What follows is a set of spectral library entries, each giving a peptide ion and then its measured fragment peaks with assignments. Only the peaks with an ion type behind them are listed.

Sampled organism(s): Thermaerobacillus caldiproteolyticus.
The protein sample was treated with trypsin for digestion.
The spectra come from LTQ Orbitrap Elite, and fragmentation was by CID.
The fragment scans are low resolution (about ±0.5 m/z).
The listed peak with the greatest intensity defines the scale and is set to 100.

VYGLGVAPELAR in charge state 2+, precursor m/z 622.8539
235.08=12 <a(2)>
263.09=9 <b(2)>
320.13=21 <b(3)>
405.24=23 <a(4)>
433.26=13 <b(4)>
462.29=9 <a(5)>
490.32=14 <b(5)>
491.75=10 <y(10)²⁺>
561.36=22 <a(6)>
571.33=9 <b(6)-H2O>
573.60=8 <y(11)²⁺>
585.37=63 <y(5)>
586.42=14 <y(5)+i>
589.35=53 <b(6)>
590.35=13 <b(6)+i>
614.03=17 <prec-H2O²⁺>
632.37=8 <a(7)>
642.36=11 <b(7)-H2O>
656.40=100 <y(6)>
657.37=26 <y(6)+i>
660.42=23 <b(7)>
661.37=7 <b(7)+i>
755.49=24 <y(7)>
756.51=8 <y(7)+i>
812.52=91 <y(8)>
813.50=32 <y(8)+i>
925.63=7 <y(9)>
982.67=33 <y(10)>
983.66=12 <y(10)+i>
Confidence: 99%